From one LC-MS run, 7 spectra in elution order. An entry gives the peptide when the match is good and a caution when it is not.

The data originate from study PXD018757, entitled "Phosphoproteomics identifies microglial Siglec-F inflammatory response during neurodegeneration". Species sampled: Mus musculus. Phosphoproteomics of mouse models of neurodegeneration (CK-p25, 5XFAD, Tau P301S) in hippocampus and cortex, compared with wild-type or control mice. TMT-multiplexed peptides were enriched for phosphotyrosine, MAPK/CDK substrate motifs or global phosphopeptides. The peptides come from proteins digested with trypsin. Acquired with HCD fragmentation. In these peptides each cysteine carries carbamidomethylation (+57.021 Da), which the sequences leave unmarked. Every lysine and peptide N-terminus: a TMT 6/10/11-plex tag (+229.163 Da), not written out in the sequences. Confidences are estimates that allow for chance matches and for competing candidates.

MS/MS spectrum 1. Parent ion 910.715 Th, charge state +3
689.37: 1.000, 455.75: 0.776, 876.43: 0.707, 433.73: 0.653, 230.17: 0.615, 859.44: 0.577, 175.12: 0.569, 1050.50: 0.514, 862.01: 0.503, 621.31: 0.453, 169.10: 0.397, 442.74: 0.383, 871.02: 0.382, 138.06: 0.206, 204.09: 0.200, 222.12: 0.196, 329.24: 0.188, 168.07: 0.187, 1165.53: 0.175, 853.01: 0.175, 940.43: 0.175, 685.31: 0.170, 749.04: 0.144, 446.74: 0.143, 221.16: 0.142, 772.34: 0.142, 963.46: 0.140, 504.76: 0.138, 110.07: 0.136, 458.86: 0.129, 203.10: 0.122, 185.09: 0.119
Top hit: VSTGDTS[+79.9663]PCGTEDSSPASPM[+15.9949]HER 55%; alternatively VSTGDT[+79.9663]SPCGTEDSSPASPM[+15.9949]HER 15%; alternatively VSTGDTSPCGTEDSS[+79.9663]PASPM[+15.9949]HER 10%
Too few site-determining ions to place the modification firmly.
Measured neutral mass: 2729.123 Da
Marked peaks for the leading candidate:
689.37: 1.000 = b5, 455.75: 0.776 = unassigned, 876.43: 0.707 = y8-CH4SO, 433.73: 0.653 = unassigned, 230.17: 0.615 = whole tag, 859.44: 0.577 = b7-H3PO4, 175.12: 0.569 = y1, 1050.50: 0.514 = y10-CH4SO, 862.01: 0.503 = unassigned, 621.31: 0.453 = y5-CH4SO, 169.10: 0.397 = unassigned, 442.74: 0.383 = unassigned, 871.02: 0.382 = unassigned, 138.06: 0.206 = unassigned, 204.09: 0.200 = unassigned, 222.12: 0.196 = unassigned, 329.24: 0.188 = b1, 168.07: 0.187 = unassigned, 1165.53: 0.175 = y11-CH4SO, 853.01: 0.175 = unassigned, 940.43: 0.175 = y8, 685.31: 0.170 = y5, 749.04: 0.144 = unassigned, 446.74: 0.143 = unassigned, 221.16: 0.142 = unassigned, 772.34: 0.142 = y6, 963.46: 0.140 = y9-CH4SO, 504.76: 0.138 = unassigned, 110.07: 0.136 = immonium H, 458.86: 0.129 = unassigned, 203.10: 0.122 = unassigned, 185.09: 0.119 = unassigned

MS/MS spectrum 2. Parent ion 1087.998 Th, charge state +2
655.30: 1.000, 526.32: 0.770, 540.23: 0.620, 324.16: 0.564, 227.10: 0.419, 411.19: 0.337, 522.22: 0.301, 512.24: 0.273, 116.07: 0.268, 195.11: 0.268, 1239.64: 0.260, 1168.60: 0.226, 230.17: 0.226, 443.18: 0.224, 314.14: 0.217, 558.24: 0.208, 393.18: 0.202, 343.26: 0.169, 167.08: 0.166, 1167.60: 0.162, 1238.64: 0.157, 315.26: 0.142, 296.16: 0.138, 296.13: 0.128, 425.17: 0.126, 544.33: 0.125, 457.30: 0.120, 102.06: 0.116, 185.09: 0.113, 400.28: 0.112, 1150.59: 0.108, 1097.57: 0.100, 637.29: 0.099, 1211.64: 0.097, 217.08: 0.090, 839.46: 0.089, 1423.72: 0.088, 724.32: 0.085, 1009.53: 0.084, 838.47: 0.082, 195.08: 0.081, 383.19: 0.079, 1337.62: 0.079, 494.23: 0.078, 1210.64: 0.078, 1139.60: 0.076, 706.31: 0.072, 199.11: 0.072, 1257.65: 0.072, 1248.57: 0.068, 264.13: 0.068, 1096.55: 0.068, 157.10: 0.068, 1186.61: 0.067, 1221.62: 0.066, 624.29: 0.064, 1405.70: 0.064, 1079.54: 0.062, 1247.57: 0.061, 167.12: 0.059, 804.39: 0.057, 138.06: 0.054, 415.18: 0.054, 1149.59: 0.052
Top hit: LGGS[+79.9663]PTNGNSAAPSPPESEP 85%; alternatively LGGSPT[+79.9663]NGNSAAPSPPESEP 10%
Too few site-determining ions to place the modification firmly.
Chemical formula: C85[13C]4H141N23[15N]O37P
Taxon: Mus musculus
Measured neutral mass: 2173.981 Da
Residues whose order the peaks leave open: P5-S14, P16-E19
Marked peaks for the leading candidate:
655.30: 1.000 = y6, 526.32: 0.770 = b4-H3PO4, 540.23: 0.620 = y5-H2O, 324.16: 0.564 = internal PPE, 227.10: 0.419 = y2-H2O, 411.19: 0.337 = internal SPPE, 522.22: 0.301 = unassigned, 512.24: 0.273 = unassigned, 116.07: 0.268 = y1, 195.11: 0.268 = internal PP, 1239.64: 0.260 = unassigned, 1168.60: 0.226 = b11-H3PO4 iso1, 230.17: 0.226 = whole tag, 443.18: 0.224 = y4-H2O, 314.14: 0.217 = y3-H2O, 558.24: 0.208 = y5, 393.18: 0.202 = unassigned, 343.26: 0.169 = b1, 167.08: 0.166 = internal PS-H2O, 1167.60: 0.162 = b11-H3PO4, 1238.64: 0.157 = b12-H3PO4, 315.26: 0.142 = a1, 296.16: 0.138 = unassigned, 296.13: 0.128 = unassigned, 425.17: 0.126 = unassigned, 544.33: 0.125 = unassigned, 457.30: 0.120 = b3, 102.06: 0.116 = immonium E, 185.09: 0.113 = internal PS, 400.28: 0.112 = b2, 1150.59: 0.108 = unassigned, 1097.57: 0.100 = unassigned, 637.29: 0.099 = y6-H2O, 1211.64: 0.097 = unassigned, 217.08: 0.090 = internal ES, 839.46: 0.089 = unassigned, 1423.72: 0.088 = unassigned, 724.32: 0.085 = y7-H2O, 1009.53: 0.084 = b9-H3PO4, 838.47: 0.082 = b7-H3PO4, 195.08: 0.081 = unassigned, 383.19: 0.079 = unassigned, 1337.62: 0.079 = unassigned, 494.23: 0.078 = unassigned, 1210.64: 0.078 = unassigned, 1139.60: 0.076 = unassigned, 706.31: 0.072 = unassigned, 199.11: 0.072 = internal PT, 1257.65: 0.072 = unassigned, 1248.57: 0.068 = b11-H2O iso1, 264.13: 0.068 = unassigned, 1096.55: 0.068 = b10-H3PO4, 157.10: 0.068 = internal PS-CO, 1186.61: 0.067 = unassigned, 1221.62: 0.066 = unassigned, 624.29: 0.064 = b4, 1405.70: 0.064 = unassigned, 1079.54: 0.062 = unassigned, 1247.57: 0.061 = b11-H2O, 167.12: 0.059 = internal PP-CO, 804.39: 0.057 = b6-H2O, 138.06: 0.054 = unassigned, 415.18: 0.054 = unassigned, 1149.59: 0.052 = unassigned

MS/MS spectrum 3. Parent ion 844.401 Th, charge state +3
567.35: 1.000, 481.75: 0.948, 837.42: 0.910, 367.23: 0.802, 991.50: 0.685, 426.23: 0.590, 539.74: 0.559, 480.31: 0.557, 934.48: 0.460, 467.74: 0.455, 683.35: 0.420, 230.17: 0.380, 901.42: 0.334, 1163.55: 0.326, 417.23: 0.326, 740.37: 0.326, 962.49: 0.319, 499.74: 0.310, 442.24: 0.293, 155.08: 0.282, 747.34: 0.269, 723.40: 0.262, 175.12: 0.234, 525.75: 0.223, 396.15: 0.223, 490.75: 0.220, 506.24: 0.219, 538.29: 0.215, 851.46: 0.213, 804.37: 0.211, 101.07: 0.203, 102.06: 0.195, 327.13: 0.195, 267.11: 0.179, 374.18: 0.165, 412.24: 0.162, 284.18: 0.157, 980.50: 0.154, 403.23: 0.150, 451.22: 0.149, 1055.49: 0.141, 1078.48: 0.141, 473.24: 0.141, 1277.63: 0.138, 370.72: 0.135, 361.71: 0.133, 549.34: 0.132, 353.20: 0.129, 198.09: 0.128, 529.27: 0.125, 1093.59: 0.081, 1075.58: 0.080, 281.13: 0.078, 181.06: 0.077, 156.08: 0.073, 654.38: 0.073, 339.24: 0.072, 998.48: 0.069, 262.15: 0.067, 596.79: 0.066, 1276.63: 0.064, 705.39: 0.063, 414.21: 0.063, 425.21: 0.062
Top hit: HISSS[+79.9663]QELLGDGPPGPGSPM[+15.9949]SR 95%
Chemical formula: C100[13C]4H169N29[15N]O39PS
Taxon: Mus musculus
Measured neutral mass: 2530.181 Da
Residues whose order the peaks leave open: S5-E7, L8-D11, P16-S18, P19-M20
Marked peaks:
567.35: 1.000 = b3, 481.75: 0.948 = unassigned, 837.42: 0.910 = y9-CH4SO, 367.23: 0.802 = b1, 991.50: 0.685 = y11-CH4SO, 426.23: 0.590 = b6-H3PO4²⁺, 539.74: 0.559 = b7²⁺, 480.31: 0.557 = b2, 934.48: 0.460 = y10-CH4SO, 467.74: 0.455 = y10-CH4SO²⁺, 683.35: 0.420 = y7-CH4SO, 230.17: 0.380 = whole tag, 901.42: 0.334 = y9, 1163.55: 0.326 = y13-CH4SO, 417.23: 0.326 = unassigned, 740.37: 0.326 = y8-CH4SO, 962.49: 0.319 = unassigned, 499.74: 0.310 = y10²⁺, 442.24: 0.293 = y4-CH4SO, 155.08: 0.282 = internal GP, 747.34: 0.269 = y7, 723.40: 0.262 = b5-H3PO4, 175.12: 0.234 = y1, 525.75: 0.223 = unassigned, 396.15: 0.223 = unassigned, 490.75: 0.220 = b7-H3PO4²⁺, 506.24: 0.219 = y4, 538.29: 0.215 = unassigned, 851.46: 0.213 = b6-H3PO4, 804.37: 0.211 = y8, 101.07: 0.203 = immonium Q, 102.06: 0.195 = immonium E, 327.13: 0.195 = internal GDGP, 267.11: 0.179 = unassigned, 374.18: 0.165 = y7²⁺, 412.24: 0.162 = unassigned, 284.18: 0.157 = b3²⁺, 980.50: 0.154 = b7-H3PO4, 403.23: 0.150 = unassigned, 451.22: 0.149 = y9²⁺, 1055.49: 0.141 = y11, 1078.48: 0.141 = b7, 473.24: 0.141 = unassigned, 1277.63: 0.138 = unassigned, 370.72: 0.135 = unassigned, 361.71: 0.133 = unassigned, 549.34: 0.132 = b3-H2O, 353.20: 0.129 = unassigned, 198.09: 0.128 = unassigned, 529.27: 0.125 = y5-CH4SO, 1093.59: 0.081 = b8-H3PO4, 1075.58: 0.080 = unassigned, 281.13: 0.078 = unassigned, 181.06: 0.077 = unassigned, 156.08: 0.073 = unassigned, 654.38: 0.073 = b4, 339.24: 0.072 = a1, 998.48: 0.069 = y10, 262.15: 0.067 = y2, 596.79: 0.066 = unassigned, 1276.63: 0.064 = y14-CH4SO, 705.39: 0.063 = unassigned, 414.21: 0.063 = unassigned, 425.21: 0.062 = unassigned

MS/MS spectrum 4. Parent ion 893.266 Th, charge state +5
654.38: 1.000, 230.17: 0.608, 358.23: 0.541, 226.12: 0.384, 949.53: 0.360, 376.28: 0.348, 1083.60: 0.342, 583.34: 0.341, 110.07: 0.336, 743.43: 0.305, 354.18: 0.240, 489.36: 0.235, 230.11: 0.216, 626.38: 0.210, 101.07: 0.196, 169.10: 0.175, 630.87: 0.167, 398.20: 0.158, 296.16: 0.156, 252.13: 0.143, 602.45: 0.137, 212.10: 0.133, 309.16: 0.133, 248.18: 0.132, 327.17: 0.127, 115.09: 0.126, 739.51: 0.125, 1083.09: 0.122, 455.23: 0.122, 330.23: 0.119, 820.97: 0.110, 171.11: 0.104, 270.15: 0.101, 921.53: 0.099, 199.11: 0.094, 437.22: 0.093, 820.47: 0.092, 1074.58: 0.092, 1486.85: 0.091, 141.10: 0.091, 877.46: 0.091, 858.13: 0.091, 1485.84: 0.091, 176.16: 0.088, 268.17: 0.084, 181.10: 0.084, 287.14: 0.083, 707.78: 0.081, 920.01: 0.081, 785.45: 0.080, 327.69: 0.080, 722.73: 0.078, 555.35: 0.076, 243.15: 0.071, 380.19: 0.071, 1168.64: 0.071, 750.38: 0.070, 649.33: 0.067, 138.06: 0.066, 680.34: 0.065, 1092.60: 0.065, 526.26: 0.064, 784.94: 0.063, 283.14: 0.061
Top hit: QPQAPPTPQQTPATQTQGLPTQAQAT[+79.9663]PQHQQQHLLK 90%
Chemical formula: C185[13C]8H312N55[15N]2O62P
Taxon: Mus musculus
Measured neutral mass: 4461.294 Da
Residues whose order the peaks leave open: P2-Q3, P5-T7, P8-T26, P27-Q28, H29-Q32
Marked peaks:
654.38: 1.000 = b4, 230.17: 0.608 = whole tag, 358.23: 0.541 = b1, 226.12: 0.384 = internal PQ, 949.53: 0.360 = b7, 376.28: 0.348 = y1, 1083.60: 0.342 = unassigned, 583.34: 0.341 = b3, 110.07: 0.336 = immonium H, 743.43: 0.305 = y10²⁺, 354.18: 0.240 = internal PQQ, 489.36: 0.235 = y2, 230.11: 0.216 = internal QT, 626.38: 0.210 = a4, 101.07: 0.196 = immonium Q, 169.10: 0.175 = internal AP, 630.87: 0.167 = y8²⁺, 398.20: 0.158 = internal QTPA, 296.16: 0.156 = internal PPT, 252.13: 0.143 = internal TPA-H2O, 602.45: 0.137 = y3, 212.10: 0.133 = internal QT-H2O, 309.16: 0.133 = internal TPQ-H2O, 248.18: 0.132 = unassigned, 327.17: 0.127 = internal TPQ, 115.09: 0.126 = unassigned, 739.51: 0.125 = y4, 1083.09: 0.122 = y17-H3PO4²⁺, 455.23: 0.122 = internal TPQQ, 330.23: 0.119 = a1, 820.97: 0.110 = y12-H3PO4²⁺ iso1, 171.11: 0.104 = internal GL, 270.15: 0.101 = internal TPA, 921.53: 0.099 = a7, 199.11: 0.094 = internal PT, 437.22: 0.093 = unassigned, 820.47: 0.092 = y12-H3PO4²⁺, 1074.58: 0.092 = unassigned, 1486.85: 0.091 = unassigned, 141.10: 0.091 = internal AP-CO, 877.46: 0.091 = unassigned, 858.13: 0.091 = unassigned, 1485.84: 0.091 = unassigned, 176.16: 0.088 = unassigned, 268.17: 0.084 = internal GLP, 181.10: 0.084 = internal PT-H2O, 287.14: 0.083 = internal TQG, 707.78: 0.081 = unassigned, 920.01: 0.081 = y14-H3PO4²⁺, 785.45: 0.080 = y11-H3PO4²⁺ iso1, 327.69: 0.080 = unassigned, 722.73: 0.078 = unassigned, 555.35: 0.076 = a3, 243.15: 0.071 = unassigned, 380.19: 0.071 = unassigned, 1168.64: 0.071 = unassigned, 750.38: 0.070 = unassigned, 649.33: 0.067 = internal PPTPQQ, 138.06: 0.066 = unassigned, 680.34: 0.065 = unassigned, 1092.60: 0.065 = unassigned, 526.26: 0.064 = internal PTQAQ, 784.94: 0.063 = y11-H3PO4²⁺, 283.14: 0.061 = unassigned

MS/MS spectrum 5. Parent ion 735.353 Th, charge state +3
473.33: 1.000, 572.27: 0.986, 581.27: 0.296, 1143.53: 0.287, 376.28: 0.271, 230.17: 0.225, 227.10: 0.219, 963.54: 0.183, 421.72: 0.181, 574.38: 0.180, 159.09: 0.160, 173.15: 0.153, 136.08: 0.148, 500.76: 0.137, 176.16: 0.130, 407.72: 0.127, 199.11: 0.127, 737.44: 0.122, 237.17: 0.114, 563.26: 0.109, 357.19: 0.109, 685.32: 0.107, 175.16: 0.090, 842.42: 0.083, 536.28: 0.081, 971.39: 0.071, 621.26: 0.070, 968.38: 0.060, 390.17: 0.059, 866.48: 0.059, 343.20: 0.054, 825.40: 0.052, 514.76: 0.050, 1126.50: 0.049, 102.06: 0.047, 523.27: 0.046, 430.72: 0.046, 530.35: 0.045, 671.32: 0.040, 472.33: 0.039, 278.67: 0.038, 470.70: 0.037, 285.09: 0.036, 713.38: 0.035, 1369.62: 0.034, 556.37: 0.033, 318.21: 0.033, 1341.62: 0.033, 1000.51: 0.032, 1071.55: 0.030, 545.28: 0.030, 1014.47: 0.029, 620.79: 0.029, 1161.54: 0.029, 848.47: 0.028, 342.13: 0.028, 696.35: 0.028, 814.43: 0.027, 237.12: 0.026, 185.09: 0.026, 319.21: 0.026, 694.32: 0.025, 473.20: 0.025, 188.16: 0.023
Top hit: S[+79.9663]REEEWDPEYTPK 99%
Chemical formula: C89[13C]8H145N20[15N]2O34P
Taxon: Mus musculus
Measured neutral mass: 2203.037 Da
Residues whose order the peaks leave open: S1-E5, W6-D7
Marked peaks:
473.33: 1.000 = y2, 572.27: 0.986 = b7-H3PO4²⁺, 581.27: 0.296 = unassigned, 1143.53: 0.287 = b7-H3PO4, 376.28: 0.271 = y1, 230.17: 0.225 = whole tag, 227.10: 0.219 = internal PE, 963.54: 0.183 = y6, 421.72: 0.181 = b5-H3PO4²⁺, 574.38: 0.180 = y3, 159.09: 0.160 = immonium W, 173.15: 0.153 = unassigned, 136.08: 0.148 = immonium Y, 500.76: 0.137 = unassigned, 176.16: 0.130 = unassigned, 407.72: 0.127 = unassigned, 199.11: 0.127 = internal TP, 737.44: 0.122 = y4, 237.17: 0.114 = y2²⁺, 563.26: 0.109 = unassigned, 357.19: 0.109 = b4-H3PO4²⁺, 685.32: 0.107 = b9-H3PO4²⁺, 175.16: 0.090 = unassigned, 842.42: 0.083 = b5-H3PO4, 536.28: 0.081 = unassigned, 971.39: 0.071 = unassigned, 621.26: 0.070 = b7²⁺, 968.38: 0.060 = unassigned, 390.17: 0.059 = internal PEY, 866.48: 0.059 = y5, 343.20: 0.054 = unassigned, 825.40: 0.052 = unassigned, 514.76: 0.050 = b6-H3PO4²⁺, 1126.50: 0.049 = unassigned, 102.06: 0.047 = immonium E, 523.27: 0.046 = unassigned, 430.72: 0.046 = unassigned, 530.35: 0.045 = unassigned, 671.32: 0.040 = unassigned, 472.33: 0.039 = unassigned, 278.67: 0.038 = unassigned, 470.70: 0.037 = b5²⁺, 285.09: 0.036 = unassigned, 713.38: 0.035 = b4-H3PO4, 1369.62: 0.034 = b9-H3PO4, 556.37: 0.033 = y3-H2O, 318.21: 0.033 = unassigned, 1341.62: 0.033 = unassigned, 1000.51: 0.032 = unassigned, 1071.55: 0.030 = unassigned, 545.28: 0.030 = unassigned, 1014.47: 0.029 = unassigned, 620.79: 0.029 = b8-H3PO4²⁺, 1161.54: 0.029 = unassigned, 848.47: 0.028 = y5-H2O, 342.13: 0.028 = internal DPE, 696.35: 0.028 = unassigned, 814.43: 0.027 = unassigned, 237.12: 0.026 = unassigned, 185.09: 0.026 = unassigned, 319.21: 0.026 = unassigned, 694.32: 0.025 = unassigned, 473.20: 0.025 = unassigned, 188.16: 0.023 = unassigned

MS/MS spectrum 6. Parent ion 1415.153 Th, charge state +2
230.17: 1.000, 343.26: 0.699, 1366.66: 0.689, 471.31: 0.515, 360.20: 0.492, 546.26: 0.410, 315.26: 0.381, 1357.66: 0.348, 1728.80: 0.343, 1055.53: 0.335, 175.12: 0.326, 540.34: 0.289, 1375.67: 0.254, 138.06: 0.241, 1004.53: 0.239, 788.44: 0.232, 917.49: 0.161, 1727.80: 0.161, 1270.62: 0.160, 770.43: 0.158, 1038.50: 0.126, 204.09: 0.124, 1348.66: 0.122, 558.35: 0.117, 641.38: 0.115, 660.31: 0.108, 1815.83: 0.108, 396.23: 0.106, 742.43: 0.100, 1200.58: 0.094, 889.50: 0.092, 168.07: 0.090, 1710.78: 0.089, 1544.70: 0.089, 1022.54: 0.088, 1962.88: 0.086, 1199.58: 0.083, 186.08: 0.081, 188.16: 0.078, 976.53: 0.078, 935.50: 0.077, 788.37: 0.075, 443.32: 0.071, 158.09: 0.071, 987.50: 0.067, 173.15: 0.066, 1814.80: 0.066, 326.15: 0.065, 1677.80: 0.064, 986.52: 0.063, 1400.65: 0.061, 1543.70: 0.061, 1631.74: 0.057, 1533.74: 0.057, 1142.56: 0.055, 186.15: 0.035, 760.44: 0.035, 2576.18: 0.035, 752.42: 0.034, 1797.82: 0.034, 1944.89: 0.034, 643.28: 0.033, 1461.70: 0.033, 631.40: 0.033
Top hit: LQSTEFS[+79.9663]PSGSEAGSPGLQNGEGQR 95%
Chemical formula: C111[13C]4H183N33[15N]O47P
Taxon: Mus musculus
Measured neutral mass: 2828.291 Da
Residues whose order the peaks leave open: T4-E5, P8-S9, G10-E12, A13-G14, P16-L18, G21-E22, G23-Q24
Marked peaks:
230.17: 1.000 = whole tag, 343.26: 0.699 = b1, 1366.66: 0.689 = unassigned, 471.31: 0.515 = b2, 360.20: 0.492 = y3, 546.26: 0.410 = y5, 315.26: 0.381 = a1, 1357.66: 0.348 = unassigned, 1728.80: 0.343 = unassigned, 1055.53: 0.335 = y10, 175.12: 0.326 = y1, 540.34: 0.289 = b3-H2O, 1375.67: 0.254 = unassigned, 138.06: 0.241 = unassigned, 1004.53: 0.239 = b7-H3PO4, 788.44: 0.232 = b5, 917.49: 0.161 = b6-H2O, 1727.80: 0.161 = y18, 1270.62: 0.160 = y13, 770.43: 0.158 = b5-H2O, 1038.50: 0.126 = y10-NH3, 204.09: 0.124 = unassigned, 1348.66: 0.122 = unassigned, 558.35: 0.117 = b3, 641.38: 0.115 = b4-H2O, 660.31: 0.108 = y6, 1815.83: 0.108 = unassigned, 396.23: 0.106 = internal PGLQ, 742.43: 0.100 = unassigned, 1200.58: 0.094 = unassigned, 889.50: 0.092 = unassigned, 168.07: 0.090 = unassigned, 1710.78: 0.089 = y18-NH3, 1544.70: 0.089 = y16 iso1, 1022.54: 0.088 = unassigned, 1962.88: 0.086 = unassigned, 1199.58: 0.083 = unassigned, 186.08: 0.081 = unassigned, 188.16: 0.078 = unassigned, 976.53: 0.078 = unassigned, 935.50: 0.077 = b6, 788.37: 0.075 = y7, 443.32: 0.071 = a2, 158.09: 0.071 = y1-NH3, 987.50: 0.067 = unassigned, 173.15: 0.066 = unassigned, 1814.80: 0.066 = unassigned, 326.15: 0.065 = unassigned, 1677.80: 0.064 = unassigned, 986.52: 0.063 = unassigned, 1400.65: 0.061 = unassigned, 1543.70: 0.061 = y16, 1631.74: 0.057 = unassigned, 1533.74: 0.057 = unassigned, 1142.56: 0.055 = y11, 186.15: 0.035 = unassigned, 760.44: 0.035 = a5, 2576.18: 0.035 = unassigned, 752.42: 0.034 = unassigned, 1797.82: 0.034 = unassigned, 1944.89: 0.034 = unassigned, 643.28: 0.033 = y6-NH3, 1461.70: 0.033 = b12-H3PO4, 631.40: 0.033 = unassigned

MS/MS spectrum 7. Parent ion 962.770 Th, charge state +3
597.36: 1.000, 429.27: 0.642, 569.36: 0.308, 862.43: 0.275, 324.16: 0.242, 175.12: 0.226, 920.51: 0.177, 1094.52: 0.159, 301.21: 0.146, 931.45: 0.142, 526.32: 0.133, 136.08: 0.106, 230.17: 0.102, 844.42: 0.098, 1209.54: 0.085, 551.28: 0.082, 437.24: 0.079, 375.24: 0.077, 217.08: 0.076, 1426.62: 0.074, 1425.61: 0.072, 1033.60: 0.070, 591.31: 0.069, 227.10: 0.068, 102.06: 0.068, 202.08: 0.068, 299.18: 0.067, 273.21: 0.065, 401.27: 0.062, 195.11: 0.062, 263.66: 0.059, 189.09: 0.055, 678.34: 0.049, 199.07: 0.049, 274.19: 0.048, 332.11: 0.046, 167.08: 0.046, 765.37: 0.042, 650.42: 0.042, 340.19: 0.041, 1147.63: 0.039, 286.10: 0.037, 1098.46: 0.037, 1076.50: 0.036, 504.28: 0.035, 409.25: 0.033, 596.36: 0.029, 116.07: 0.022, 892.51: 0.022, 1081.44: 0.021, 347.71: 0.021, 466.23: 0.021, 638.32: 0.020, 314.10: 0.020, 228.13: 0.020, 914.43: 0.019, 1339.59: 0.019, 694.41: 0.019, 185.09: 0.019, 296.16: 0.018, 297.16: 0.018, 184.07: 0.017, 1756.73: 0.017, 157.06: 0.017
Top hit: AQPAPPELNSESEDYS[+79.9663]PSSSETVR 99%
Chemical formula: C115[13C]4H186N30[15N]O50P
Taxon: Mus musculus
Measured neutral mass: 2885.288 Da
Residues whose order the peaks leave open: P6-E7, S10-S16
Marked peaks:
597.36: 1.000 = b4, 429.27: 0.642 = b2, 569.36: 0.308 = a4, 862.43: 0.275 = y8, 324.16: 0.242 = internal PPE, 175.12: 0.226 = y1, 920.51: 0.177 = b7, 1094.52: 0.159 = y10-H3PO4, 301.21: 0.146 = b1, 931.45: 0.142 = y9-H3PO4, 526.32: 0.133 = b3, 136.08: 0.106 = immonium Y, 230.17: 0.102 = whole tag, 844.42: 0.098 = y8-H2O, 1209.54: 0.085 = y11-H3PO4, 551.28: 0.082 = internal PPELN, 437.24: 0.079 = internal PPEL, 375.24: 0.077 = y3, 217.08: 0.076 = internal SE, 1426.62: 0.074 = y13-H3PO4 iso1, 1425.61: 0.072 = y13-H3PO4, 1033.60: 0.070 = b8, 591.31: 0.069 = y5, 227.10: 0.068 = internal PE, 102.06: 0.068 = immonium E, 202.08: 0.068 = internal NS, 299.18: 0.067 = unassigned, 273.21: 0.065 = a1, 401.27: 0.062 = a2, 195.11: 0.062 = internal PP, 263.66: 0.059 = unassigned, 189.09: 0.055 = internal SE-CO, 678.34: 0.049 = y6, 199.07: 0.049 = internal SE-H2O, 274.19: 0.048 = y2, 332.11: 0.046 = internal SED, 167.08: 0.046 = internal PS-H2O, 765.37: 0.042 = y7, 650.42: 0.042 = unassigned, 340.19: 0.041 = internal PEL, 1147.63: 0.039 = b9, 286.10: 0.037 = unassigned, 1098.46: 0.037 = unassigned, 1076.50: 0.036 = unassigned, 504.28: 0.035 = y4, 409.25: 0.033 = unassigned, 596.36: 0.029 = unassigned, 116.07: 0.022 = unassigned, 892.51: 0.022 = a7, 1081.44: 0.021 = unassigned, 347.71: 0.021 = unassigned, 466.23: 0.021 = y9-H3PO4²⁺, 638.32: 0.020 = internal PPELNS, 314.10: 0.020 = internal SED-H2O, 228.13: 0.020 = internal LN, 914.43: 0.019 = unassigned, 1339.59: 0.019 = unassigned, 694.41: 0.019 = b5, 185.09: 0.019 = internal PS, 296.16: 0.018 = y5²⁺, 297.16: 0.018 = internal QPA, 184.07: 0.017 = internal NS-H2O, 1756.73: 0.017 = unassigned, 157.06: 0.017 = unassigned